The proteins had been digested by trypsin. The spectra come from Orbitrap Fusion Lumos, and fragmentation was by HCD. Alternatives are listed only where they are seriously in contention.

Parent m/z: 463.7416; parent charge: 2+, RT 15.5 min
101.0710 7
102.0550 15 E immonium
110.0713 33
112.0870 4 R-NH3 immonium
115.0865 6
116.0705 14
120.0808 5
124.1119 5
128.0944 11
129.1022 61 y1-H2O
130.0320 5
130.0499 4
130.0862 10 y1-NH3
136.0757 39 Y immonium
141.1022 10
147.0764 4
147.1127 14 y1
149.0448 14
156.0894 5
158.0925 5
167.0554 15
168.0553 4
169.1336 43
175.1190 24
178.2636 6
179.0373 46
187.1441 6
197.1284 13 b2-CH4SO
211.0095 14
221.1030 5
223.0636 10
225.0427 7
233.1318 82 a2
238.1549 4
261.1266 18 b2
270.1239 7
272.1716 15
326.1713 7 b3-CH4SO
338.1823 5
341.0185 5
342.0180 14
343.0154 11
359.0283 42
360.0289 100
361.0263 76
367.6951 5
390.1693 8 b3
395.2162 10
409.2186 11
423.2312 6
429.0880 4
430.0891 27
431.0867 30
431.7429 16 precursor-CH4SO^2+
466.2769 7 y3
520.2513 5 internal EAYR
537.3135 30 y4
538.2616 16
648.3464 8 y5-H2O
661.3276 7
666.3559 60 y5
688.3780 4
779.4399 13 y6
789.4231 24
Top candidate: M(+15.99)LEAYRK
Est. probability: 99%
Formula: C40H67N11O12S; Theoretical neutral mass: 925.4691 Da; Bonds covered: 5 of 6; Neutral mass: 925.469 Da; Order not fixed by the main ion series: Y5-R6